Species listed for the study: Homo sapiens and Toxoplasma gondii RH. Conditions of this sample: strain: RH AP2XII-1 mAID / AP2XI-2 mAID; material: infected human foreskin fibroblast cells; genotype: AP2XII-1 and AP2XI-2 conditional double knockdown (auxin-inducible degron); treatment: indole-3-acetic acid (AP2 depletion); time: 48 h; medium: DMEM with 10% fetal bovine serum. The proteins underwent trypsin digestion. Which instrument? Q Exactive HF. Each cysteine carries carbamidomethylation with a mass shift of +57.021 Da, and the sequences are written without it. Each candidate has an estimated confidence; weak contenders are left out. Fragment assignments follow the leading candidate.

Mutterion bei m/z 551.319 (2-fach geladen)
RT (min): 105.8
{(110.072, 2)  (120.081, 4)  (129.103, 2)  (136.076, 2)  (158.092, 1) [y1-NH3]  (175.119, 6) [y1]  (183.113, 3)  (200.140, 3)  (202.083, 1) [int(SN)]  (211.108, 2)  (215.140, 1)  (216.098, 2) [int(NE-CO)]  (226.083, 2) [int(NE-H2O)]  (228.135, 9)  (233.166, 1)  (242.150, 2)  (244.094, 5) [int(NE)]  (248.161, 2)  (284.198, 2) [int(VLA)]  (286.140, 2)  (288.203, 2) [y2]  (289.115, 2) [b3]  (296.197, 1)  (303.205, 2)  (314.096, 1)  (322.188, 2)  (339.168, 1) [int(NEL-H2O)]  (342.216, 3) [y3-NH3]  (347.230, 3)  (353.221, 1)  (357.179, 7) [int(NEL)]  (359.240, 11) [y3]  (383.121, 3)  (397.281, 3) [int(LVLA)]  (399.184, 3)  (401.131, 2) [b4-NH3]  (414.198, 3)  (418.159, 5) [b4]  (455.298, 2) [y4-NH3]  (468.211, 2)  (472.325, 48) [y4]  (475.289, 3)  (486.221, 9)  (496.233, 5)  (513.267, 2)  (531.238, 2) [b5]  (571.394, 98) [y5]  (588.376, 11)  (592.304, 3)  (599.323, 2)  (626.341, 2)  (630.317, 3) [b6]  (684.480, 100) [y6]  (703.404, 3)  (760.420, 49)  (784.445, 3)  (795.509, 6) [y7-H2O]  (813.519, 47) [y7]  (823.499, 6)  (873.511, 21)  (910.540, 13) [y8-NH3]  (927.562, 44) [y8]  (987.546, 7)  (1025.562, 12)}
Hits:
  SSNELVLAIR: 0.99
Modifications: none
Elemental formula: C47H84N14O16
Calculated mass: 1100.6190 Da
Share of listed intensity explained: 68%
Cleavages seen: 8 of 9
Observed mass: 1100.623 Da
Stretches of unproven order: none
Likely co-fragmented peptide: LNIGDLQVTK [z=2] - b2 228.135, y2 248.161, y3 347.230, y4 475.289, b5 513.267, y5 588.376, y6 703.404, y7 760.420, y8 873.511, y9 987.546